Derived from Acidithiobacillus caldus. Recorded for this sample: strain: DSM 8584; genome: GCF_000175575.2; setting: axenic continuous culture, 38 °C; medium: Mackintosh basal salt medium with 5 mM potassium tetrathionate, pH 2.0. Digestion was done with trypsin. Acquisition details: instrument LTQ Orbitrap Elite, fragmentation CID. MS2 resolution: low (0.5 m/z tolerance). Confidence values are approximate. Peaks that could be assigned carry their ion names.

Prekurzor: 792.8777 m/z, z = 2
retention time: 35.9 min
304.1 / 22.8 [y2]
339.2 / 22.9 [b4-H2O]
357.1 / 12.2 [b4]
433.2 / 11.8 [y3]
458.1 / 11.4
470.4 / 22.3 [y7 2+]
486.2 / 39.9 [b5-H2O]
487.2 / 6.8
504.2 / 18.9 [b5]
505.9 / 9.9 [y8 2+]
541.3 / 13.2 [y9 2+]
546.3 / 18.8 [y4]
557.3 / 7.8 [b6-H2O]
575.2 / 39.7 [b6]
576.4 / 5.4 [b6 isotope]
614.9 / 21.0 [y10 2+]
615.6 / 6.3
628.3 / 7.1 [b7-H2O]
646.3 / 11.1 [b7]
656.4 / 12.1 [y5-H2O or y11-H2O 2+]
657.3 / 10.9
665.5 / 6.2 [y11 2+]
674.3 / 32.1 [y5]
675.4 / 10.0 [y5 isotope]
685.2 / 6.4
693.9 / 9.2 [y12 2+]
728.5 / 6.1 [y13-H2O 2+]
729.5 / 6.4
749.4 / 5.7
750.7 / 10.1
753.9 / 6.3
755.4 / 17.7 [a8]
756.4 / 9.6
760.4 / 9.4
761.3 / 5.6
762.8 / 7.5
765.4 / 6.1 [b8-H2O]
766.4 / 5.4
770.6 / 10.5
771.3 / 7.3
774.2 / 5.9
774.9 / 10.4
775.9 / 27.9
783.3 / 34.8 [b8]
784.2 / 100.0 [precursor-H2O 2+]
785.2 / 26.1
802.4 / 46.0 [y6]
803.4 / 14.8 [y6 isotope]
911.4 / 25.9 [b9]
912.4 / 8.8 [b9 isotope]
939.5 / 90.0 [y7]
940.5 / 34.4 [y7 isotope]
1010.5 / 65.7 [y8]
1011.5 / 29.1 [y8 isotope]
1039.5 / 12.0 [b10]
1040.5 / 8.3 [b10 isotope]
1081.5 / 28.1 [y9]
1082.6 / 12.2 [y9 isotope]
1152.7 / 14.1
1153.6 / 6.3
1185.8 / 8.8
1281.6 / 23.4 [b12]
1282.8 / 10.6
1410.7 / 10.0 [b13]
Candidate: [-17.0265]-QSGTFAAHQQLEER
Reliability: 99%
Alternative assignments: none found
Modified residues: cyclisation to pyroglutamate on the N-terminus; Theoretical neutral mass: 1583.7328 Da; Mass error: +5.1 ppm; Residues whose order the peaks leave open: Q1-S2